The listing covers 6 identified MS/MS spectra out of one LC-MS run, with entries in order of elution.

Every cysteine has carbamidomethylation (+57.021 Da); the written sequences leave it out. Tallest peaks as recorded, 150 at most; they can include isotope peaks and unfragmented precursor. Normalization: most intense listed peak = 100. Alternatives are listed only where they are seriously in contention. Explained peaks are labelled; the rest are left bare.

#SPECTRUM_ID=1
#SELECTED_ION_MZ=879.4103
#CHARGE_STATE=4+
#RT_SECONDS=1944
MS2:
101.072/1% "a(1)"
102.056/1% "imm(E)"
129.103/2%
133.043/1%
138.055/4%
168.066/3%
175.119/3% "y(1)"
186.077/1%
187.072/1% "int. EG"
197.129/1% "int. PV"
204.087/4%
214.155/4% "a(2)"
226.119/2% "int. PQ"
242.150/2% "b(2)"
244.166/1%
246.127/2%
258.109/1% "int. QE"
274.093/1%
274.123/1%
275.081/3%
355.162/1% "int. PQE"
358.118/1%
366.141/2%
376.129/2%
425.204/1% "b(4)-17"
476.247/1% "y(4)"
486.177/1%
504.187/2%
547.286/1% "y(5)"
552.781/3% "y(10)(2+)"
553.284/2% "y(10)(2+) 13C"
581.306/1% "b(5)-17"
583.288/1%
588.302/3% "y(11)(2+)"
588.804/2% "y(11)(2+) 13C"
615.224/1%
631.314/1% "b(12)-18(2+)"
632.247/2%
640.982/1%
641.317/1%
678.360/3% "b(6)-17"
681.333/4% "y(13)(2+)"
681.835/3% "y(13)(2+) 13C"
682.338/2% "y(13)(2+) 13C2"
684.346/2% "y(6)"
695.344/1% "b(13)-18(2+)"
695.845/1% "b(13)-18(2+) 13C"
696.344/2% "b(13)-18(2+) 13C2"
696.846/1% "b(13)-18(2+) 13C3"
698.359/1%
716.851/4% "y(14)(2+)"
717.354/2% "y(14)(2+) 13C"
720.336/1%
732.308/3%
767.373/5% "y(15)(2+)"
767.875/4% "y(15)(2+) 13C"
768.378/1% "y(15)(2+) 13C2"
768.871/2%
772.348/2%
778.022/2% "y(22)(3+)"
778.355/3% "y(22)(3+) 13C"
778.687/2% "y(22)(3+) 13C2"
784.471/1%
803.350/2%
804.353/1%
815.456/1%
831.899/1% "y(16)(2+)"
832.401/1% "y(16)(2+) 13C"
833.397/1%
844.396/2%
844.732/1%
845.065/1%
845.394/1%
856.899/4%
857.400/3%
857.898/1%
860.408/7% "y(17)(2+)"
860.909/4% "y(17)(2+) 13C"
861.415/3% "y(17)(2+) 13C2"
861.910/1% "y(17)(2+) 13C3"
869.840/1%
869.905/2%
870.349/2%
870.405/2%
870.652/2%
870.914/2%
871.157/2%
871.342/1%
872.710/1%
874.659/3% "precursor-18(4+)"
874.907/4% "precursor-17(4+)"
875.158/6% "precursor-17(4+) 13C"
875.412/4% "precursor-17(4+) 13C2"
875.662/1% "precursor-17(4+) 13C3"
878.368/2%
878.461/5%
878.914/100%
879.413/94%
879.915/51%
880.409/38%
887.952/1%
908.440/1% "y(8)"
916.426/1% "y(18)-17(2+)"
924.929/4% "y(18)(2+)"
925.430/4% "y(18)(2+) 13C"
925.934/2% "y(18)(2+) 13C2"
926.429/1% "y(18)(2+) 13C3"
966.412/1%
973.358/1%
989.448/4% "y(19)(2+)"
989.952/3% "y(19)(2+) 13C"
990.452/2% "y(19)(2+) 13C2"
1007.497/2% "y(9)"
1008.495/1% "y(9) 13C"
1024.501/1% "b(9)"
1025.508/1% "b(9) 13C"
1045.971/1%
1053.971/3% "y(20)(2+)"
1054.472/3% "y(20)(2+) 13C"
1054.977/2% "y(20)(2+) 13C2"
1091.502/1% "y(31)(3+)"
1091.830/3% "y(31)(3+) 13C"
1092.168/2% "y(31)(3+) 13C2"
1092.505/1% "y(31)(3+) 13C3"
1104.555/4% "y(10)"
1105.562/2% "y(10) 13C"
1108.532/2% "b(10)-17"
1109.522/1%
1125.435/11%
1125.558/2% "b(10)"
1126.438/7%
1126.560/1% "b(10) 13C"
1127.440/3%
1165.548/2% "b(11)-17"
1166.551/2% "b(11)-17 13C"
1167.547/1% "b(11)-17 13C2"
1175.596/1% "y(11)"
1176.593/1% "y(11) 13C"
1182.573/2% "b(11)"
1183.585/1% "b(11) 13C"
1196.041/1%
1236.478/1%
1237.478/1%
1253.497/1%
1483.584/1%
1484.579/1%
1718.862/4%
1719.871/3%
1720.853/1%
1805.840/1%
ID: QIAERPAEETGPQEEEGETAGEAPVSHHAATER via the M+1 peak, 90%

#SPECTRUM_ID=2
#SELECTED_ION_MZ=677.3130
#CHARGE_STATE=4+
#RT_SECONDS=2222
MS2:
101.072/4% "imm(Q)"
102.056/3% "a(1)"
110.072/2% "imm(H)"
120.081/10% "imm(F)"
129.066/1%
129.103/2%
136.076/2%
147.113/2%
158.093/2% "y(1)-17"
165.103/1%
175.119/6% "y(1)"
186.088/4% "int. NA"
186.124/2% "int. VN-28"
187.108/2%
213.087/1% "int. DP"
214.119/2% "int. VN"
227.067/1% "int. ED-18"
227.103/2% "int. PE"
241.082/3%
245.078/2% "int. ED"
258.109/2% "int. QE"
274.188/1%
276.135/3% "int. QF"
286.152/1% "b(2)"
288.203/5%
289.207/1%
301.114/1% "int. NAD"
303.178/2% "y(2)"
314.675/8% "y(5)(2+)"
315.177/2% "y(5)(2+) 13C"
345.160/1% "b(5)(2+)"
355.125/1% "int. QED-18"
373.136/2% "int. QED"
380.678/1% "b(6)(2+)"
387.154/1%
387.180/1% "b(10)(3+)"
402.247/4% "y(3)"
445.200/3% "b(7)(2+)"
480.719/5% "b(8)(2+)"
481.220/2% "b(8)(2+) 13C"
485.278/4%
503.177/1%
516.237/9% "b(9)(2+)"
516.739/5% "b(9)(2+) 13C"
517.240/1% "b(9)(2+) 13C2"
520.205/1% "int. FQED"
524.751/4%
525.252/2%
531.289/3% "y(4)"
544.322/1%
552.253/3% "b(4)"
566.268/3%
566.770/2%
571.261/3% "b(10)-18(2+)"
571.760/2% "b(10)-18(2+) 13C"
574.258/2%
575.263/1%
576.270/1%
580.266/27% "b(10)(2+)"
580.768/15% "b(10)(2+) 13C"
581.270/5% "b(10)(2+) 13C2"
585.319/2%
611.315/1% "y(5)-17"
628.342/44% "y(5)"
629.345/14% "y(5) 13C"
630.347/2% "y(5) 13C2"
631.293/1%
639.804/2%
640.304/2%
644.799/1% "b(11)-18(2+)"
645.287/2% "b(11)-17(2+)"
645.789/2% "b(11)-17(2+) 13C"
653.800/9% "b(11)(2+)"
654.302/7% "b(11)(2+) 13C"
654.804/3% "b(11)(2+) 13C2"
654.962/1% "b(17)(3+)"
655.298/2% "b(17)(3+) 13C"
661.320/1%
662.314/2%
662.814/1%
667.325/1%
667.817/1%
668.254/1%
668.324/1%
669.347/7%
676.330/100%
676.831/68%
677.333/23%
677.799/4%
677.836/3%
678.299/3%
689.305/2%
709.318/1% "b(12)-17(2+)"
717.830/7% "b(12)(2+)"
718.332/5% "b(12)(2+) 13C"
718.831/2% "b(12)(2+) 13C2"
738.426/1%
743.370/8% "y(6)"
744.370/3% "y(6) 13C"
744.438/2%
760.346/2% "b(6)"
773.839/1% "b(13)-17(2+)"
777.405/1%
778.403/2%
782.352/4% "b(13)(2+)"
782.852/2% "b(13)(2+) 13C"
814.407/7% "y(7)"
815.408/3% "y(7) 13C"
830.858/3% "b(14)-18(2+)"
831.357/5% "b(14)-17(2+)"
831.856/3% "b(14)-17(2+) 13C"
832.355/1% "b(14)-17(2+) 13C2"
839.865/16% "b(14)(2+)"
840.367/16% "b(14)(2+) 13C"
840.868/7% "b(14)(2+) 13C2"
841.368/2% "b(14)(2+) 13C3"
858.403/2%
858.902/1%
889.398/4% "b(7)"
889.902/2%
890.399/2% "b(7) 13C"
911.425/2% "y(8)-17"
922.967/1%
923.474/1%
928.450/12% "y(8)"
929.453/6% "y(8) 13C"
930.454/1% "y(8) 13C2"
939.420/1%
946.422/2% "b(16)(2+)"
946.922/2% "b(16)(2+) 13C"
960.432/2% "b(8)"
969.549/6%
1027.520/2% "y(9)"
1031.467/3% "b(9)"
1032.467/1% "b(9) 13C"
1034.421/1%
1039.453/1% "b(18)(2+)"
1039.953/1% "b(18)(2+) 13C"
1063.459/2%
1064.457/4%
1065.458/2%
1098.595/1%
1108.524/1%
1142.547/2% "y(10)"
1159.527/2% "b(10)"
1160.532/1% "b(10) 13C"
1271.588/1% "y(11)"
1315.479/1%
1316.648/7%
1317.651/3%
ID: EREHHAEAAQFQEDVNADPEVQR via the M+1 peak, 90%

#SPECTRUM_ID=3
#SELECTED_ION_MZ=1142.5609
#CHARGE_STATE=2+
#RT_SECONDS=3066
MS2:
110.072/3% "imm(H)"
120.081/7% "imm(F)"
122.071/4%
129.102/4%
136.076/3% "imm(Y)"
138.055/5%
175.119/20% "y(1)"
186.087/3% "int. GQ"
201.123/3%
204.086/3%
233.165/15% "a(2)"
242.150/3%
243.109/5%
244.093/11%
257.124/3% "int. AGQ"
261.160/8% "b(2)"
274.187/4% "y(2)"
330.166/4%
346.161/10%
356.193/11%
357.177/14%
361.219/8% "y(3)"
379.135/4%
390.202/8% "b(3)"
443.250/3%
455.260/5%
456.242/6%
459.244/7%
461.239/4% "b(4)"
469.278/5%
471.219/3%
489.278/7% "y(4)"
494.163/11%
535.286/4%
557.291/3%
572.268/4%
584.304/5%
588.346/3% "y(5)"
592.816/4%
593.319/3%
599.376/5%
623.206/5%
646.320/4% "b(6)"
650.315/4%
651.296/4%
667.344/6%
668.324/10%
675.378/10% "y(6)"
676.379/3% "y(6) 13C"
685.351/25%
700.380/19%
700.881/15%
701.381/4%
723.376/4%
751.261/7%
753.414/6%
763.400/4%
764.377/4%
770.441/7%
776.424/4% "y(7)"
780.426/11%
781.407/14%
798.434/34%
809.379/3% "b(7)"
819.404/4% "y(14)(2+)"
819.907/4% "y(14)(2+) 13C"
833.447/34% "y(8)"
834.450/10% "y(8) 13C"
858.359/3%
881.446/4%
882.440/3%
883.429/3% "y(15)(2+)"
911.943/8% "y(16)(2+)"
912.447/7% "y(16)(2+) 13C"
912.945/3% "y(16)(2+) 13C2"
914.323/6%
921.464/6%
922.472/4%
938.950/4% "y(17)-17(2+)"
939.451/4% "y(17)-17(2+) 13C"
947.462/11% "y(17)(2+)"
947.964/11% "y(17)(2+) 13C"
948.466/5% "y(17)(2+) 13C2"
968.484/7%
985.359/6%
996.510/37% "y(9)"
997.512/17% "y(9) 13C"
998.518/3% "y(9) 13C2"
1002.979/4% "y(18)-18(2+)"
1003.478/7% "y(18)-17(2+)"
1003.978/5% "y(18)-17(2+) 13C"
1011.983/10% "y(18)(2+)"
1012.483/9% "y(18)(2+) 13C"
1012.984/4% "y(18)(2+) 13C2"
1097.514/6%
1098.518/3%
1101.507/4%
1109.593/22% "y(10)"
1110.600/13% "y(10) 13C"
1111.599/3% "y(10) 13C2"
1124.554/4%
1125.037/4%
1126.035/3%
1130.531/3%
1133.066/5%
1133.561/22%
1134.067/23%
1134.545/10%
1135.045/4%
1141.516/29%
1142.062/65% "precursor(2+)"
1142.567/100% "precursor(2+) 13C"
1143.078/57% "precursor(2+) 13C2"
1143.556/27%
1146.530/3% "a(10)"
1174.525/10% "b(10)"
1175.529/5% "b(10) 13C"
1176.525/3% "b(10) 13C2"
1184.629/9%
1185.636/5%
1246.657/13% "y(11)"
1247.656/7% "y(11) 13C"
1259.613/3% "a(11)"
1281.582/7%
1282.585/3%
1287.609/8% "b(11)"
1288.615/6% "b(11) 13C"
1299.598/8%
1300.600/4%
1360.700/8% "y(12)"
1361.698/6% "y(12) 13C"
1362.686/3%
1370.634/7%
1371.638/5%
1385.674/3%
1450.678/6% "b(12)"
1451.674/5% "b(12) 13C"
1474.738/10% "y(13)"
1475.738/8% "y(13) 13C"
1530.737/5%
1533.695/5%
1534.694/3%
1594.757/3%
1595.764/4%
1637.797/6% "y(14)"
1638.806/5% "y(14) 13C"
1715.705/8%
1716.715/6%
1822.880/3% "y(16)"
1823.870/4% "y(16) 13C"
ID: FIEAGQYNNHLYGTSVQSVR via the M+1 peak, 90%

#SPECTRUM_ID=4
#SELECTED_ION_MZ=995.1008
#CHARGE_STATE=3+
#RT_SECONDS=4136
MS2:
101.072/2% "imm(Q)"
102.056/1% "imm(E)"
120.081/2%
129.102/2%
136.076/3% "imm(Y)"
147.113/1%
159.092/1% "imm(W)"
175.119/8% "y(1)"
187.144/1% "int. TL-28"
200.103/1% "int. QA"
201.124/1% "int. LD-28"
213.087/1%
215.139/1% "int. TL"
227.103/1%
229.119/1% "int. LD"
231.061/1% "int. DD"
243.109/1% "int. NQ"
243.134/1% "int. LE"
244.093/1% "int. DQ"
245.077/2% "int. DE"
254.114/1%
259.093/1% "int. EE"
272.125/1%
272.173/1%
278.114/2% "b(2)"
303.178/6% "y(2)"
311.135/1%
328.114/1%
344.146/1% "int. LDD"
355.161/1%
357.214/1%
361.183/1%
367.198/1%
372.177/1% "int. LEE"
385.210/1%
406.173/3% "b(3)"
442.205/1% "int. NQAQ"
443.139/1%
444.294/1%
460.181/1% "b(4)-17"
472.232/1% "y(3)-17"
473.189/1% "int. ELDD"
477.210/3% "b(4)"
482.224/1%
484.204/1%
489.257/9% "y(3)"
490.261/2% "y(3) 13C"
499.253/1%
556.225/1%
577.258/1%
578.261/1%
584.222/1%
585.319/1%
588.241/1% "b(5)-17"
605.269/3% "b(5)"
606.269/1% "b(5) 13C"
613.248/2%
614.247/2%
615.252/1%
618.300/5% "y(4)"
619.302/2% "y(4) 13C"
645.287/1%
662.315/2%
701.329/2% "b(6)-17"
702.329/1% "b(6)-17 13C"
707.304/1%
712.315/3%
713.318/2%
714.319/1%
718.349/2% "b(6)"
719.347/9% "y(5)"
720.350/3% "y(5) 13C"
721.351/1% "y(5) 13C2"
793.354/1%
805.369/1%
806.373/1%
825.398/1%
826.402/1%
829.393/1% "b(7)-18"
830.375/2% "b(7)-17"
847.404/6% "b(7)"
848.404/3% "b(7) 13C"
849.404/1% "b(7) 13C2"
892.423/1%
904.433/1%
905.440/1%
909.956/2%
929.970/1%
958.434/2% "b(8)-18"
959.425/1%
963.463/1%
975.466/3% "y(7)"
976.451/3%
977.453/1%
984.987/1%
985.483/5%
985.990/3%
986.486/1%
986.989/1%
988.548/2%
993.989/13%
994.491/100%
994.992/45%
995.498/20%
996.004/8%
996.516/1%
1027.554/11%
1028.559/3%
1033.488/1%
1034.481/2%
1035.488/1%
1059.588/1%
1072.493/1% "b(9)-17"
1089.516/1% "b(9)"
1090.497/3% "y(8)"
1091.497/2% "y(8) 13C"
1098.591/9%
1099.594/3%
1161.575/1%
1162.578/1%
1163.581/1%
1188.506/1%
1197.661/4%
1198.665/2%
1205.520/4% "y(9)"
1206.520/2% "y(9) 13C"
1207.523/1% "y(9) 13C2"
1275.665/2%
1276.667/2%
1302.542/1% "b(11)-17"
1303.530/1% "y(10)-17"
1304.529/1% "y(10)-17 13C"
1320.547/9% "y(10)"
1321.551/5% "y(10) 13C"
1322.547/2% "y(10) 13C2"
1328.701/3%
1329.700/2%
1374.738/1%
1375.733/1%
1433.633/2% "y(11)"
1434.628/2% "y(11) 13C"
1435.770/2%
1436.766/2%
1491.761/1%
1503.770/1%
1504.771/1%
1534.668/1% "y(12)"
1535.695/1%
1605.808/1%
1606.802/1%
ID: YNQAQLEELDDETLDDDQQTEWQR via the M+1 peak, 90%

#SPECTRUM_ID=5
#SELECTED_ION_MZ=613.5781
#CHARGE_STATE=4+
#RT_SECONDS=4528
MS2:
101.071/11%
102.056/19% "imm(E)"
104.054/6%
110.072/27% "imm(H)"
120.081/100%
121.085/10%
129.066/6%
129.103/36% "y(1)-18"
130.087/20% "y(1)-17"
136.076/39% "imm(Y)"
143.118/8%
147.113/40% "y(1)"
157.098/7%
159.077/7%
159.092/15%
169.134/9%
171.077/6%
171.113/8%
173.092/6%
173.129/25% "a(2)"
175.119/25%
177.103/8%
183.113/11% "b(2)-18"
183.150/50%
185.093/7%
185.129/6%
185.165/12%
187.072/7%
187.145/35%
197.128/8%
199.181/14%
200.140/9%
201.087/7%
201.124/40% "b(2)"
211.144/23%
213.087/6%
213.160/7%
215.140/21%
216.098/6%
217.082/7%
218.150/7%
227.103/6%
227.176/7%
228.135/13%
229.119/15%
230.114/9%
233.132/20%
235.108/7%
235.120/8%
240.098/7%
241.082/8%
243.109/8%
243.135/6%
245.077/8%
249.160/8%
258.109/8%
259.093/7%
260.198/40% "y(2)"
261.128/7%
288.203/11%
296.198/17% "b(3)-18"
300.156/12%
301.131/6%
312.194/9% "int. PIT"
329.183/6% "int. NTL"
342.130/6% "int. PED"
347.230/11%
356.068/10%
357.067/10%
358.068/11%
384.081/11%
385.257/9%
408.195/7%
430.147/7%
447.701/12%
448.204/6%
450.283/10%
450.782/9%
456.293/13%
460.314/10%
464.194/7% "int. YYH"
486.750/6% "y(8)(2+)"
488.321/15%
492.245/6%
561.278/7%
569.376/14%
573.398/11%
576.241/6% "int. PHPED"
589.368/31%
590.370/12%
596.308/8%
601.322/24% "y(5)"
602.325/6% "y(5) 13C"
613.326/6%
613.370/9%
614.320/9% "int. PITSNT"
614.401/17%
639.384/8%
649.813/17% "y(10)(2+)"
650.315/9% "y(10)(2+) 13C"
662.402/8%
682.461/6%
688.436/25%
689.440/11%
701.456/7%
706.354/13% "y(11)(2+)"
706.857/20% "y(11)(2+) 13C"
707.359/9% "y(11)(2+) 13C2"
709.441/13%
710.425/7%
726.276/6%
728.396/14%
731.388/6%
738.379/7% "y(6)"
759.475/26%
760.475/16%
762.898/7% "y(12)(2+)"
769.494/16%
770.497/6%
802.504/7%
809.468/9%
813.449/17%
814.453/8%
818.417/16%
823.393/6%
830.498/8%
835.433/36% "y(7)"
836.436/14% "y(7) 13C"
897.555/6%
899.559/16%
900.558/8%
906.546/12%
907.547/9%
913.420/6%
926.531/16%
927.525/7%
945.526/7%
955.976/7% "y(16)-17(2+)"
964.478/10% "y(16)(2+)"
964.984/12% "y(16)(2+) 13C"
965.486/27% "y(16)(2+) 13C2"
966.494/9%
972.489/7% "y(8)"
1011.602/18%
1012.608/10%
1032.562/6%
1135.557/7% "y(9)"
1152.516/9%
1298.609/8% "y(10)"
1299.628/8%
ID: LSIPITSNTLIYYHPHPEDIK, 99%
Another precursor seems to contribute: LLHQLGFSDEQILTVK (3+), giving b(2) 227.18, y(3) 347.23, y(4) 460.31, y(5) 573.40, b(6) 662.40, y(6) 701.46, b(7) 809.47, y(7) 830.50, y(8) 945.53, y(9) 1032.56

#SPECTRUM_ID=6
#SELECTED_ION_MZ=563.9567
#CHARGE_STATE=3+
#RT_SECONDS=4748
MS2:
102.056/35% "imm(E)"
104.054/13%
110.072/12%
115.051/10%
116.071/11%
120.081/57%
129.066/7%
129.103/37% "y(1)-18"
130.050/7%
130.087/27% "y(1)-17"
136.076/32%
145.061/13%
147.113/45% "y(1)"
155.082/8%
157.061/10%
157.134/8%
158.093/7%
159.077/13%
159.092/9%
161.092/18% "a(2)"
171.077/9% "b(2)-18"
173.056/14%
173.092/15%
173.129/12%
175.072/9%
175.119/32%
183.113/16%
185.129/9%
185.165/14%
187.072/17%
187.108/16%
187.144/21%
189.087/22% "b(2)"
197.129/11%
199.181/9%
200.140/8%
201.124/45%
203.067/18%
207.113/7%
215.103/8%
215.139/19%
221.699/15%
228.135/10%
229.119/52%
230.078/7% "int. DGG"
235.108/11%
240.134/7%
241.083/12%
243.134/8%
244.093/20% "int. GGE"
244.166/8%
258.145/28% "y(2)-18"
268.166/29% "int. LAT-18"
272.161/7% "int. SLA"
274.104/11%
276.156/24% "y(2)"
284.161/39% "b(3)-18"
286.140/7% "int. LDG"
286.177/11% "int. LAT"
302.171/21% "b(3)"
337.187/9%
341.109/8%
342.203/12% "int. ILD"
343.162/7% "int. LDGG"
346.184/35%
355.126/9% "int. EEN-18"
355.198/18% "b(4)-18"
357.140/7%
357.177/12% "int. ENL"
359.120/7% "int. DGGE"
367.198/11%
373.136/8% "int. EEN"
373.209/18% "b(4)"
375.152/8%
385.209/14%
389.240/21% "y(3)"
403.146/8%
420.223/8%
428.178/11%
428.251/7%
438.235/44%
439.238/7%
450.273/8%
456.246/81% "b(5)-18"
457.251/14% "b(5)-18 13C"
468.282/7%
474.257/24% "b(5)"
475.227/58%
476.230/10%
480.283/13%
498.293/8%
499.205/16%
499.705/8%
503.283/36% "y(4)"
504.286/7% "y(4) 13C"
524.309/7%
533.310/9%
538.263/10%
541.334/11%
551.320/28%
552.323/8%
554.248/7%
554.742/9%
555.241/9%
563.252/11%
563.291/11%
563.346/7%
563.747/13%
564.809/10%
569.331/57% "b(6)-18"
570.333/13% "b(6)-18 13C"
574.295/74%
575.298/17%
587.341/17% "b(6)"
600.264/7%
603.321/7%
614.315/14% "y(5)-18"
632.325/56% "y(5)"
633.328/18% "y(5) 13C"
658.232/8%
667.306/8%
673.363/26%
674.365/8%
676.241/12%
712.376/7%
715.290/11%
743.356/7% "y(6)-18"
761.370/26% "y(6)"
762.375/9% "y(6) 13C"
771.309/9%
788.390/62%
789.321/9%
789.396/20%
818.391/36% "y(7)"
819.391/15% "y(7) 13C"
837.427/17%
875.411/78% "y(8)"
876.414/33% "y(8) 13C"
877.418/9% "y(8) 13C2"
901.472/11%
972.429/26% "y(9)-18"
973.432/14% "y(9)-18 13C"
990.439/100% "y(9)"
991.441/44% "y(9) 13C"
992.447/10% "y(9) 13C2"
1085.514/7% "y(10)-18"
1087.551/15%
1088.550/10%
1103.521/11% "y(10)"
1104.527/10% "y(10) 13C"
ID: TSLATILDGGEENLEK, 99%
Another precursor seems to contribute: SDATADDLIDVVEGNR (3+), giving y(1) 175.12, b(2) 203.07, b(3) 274.10, y(3) 346.18, b(4) 375.15, y(4) 475.23, y(5) 574.30, y(6) 673.36, b(7) 676.24, y(7) 788.39, y(8) 901.47

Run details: The sample under study is from Homo sapiens. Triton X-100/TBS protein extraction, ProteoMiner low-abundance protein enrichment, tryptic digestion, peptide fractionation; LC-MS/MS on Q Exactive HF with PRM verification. The sample: material: bladder tissue; method: LC-MS/MS, Q Exactive HF. The protein sample was treated with trypsin for digestion. Fragmentation was carried out by HCD.